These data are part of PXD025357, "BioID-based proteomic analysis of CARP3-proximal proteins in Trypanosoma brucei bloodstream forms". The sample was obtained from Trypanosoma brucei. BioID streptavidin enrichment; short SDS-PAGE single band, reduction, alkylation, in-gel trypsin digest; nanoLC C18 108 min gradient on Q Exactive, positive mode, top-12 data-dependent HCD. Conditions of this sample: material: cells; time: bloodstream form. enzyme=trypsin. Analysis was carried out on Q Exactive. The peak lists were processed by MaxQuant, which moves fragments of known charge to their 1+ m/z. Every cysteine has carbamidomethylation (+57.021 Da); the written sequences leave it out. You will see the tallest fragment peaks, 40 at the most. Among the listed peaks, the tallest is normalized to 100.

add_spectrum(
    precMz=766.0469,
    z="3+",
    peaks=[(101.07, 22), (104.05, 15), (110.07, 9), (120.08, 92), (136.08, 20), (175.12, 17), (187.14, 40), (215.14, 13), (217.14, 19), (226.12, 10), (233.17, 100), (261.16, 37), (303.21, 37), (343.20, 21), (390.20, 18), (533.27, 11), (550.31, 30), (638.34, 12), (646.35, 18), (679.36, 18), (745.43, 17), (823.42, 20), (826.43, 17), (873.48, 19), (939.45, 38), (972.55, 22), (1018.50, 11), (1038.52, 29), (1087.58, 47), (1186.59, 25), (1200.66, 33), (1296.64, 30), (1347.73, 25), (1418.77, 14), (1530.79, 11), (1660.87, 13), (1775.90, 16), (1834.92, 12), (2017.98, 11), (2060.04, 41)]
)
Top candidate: FIEMDGGQAFIDVQVLDDKR (prob. 99%)
Explained intensity: 59% | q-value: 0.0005 | Taxon: Trypanosoma brucei | Observed mass: 2295.119 Da
Matched peaks: 175.12 -> y1 | 303.21 -> y2 | 533.27 -> y4 | 646.35 -> y5 | 745.43 -> y6 | 873.48 -> y7 | 972.55 -> y8 | 1087.58 -> y9 | 1200.66 -> y10 | 1347.73 -> y11 | 1418.77 -> y12 | 1660.87 -> y15 | 1775.90 -> y16 | 1018.50 -> y18 2+ | 261.16 -> b2 | 390.20 -> b3 | 2017.98 -> y18-H2O | 233.17 -> a2 | 101.07 -> imm. Q | 104.05 -> imm. M | 120.08 -> imm. F